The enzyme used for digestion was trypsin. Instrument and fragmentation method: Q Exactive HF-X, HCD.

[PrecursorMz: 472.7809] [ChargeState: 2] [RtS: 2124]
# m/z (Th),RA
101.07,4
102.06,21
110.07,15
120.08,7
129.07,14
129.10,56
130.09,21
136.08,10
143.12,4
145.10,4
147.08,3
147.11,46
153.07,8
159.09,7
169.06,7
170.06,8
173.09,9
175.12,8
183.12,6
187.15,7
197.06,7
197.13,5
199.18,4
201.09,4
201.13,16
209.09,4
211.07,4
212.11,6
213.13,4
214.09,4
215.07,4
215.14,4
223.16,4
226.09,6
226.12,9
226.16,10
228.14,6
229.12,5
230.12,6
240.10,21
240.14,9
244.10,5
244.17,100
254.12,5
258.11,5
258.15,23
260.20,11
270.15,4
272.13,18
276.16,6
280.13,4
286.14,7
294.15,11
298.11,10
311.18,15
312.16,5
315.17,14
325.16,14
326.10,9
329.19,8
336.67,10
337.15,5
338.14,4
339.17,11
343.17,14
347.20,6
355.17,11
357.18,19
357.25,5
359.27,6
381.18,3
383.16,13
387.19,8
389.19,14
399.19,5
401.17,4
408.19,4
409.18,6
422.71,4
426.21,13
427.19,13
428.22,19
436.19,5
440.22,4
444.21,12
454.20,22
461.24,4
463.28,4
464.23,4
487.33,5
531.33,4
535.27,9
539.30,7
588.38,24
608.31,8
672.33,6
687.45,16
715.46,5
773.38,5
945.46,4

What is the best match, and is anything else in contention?
EQVTQVLK (99%)

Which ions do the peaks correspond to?
y1	147.11
y2	260.20
y3	359.27
y4	487.33
y4^2+	244.17
y5	588.38
y6	687.45
b2	258.11
b3	357.18
y1-H2O	129.10
y1-NH3	130.09
b2-H2O	240.10
b3-H2O	339.17
b4-H2O	440.22
a1	102.06
a2	230.12
a3	329.19
Imm-Q	101.07
Further peaks fit a co-eluting peptide: ENIITATHC[Carbamidomethyl]VTR [z=3] - y1 175.12, b2 244.10, y4 535.27, y5 672.33, y6 773.38, y8 945.46